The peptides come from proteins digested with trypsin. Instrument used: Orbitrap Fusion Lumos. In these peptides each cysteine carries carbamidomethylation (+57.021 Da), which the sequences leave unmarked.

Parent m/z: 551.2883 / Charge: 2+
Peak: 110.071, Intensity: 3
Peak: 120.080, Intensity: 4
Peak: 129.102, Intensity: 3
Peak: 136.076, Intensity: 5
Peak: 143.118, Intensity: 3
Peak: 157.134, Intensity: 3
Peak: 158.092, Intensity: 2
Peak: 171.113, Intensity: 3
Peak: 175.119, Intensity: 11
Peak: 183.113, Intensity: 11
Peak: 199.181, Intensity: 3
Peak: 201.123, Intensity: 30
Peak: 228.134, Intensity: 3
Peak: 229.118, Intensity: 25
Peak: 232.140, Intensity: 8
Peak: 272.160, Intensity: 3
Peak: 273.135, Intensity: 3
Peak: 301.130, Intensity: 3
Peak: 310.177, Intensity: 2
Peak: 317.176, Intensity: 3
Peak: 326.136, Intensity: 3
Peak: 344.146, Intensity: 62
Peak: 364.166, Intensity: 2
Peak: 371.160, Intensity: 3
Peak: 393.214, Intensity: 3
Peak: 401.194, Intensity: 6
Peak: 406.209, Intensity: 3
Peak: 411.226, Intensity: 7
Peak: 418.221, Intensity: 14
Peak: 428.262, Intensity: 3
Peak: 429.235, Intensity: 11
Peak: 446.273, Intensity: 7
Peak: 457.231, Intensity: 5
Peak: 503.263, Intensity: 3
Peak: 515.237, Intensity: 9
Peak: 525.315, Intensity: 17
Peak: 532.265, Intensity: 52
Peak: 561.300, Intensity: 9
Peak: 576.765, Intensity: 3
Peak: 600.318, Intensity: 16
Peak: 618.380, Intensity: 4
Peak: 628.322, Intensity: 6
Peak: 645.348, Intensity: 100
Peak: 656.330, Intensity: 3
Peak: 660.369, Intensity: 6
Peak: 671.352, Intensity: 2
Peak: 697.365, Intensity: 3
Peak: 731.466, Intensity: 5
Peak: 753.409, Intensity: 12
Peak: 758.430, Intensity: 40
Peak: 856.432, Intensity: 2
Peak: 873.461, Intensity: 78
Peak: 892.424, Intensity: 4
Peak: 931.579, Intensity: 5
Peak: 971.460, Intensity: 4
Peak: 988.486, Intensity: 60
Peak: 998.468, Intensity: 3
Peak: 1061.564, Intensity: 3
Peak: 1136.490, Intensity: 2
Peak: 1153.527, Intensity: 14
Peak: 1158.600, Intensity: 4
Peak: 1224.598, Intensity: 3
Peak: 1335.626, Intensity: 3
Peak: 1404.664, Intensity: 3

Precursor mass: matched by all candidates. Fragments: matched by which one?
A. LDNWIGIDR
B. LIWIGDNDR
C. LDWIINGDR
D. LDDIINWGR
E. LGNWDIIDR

Answer D: LDDIINWGR.

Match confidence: high
Assigned peaks: 175.119: y1 +R, 232.140: y2 +G, 418.221: y3 +W, 532.265: y4 +N, 645.348: y5 +I, 758.430: y6 +I, 873.461: y7 +D, 988.486: y8 +D, 229.118: b2 +LD, 344.146: b3 +D, 457.231: b4 +I, 158.092: y1-17, 401.194: y3-17, 515.237: y4-17, 628.322: y5-17, 856.432: y7-17, 971.460: y8-17, 326.136: b3-18, 201.123: a2, 429.235: a4, 228.134: internal IN, 273.135: internal NW-28, 301.130: internal NW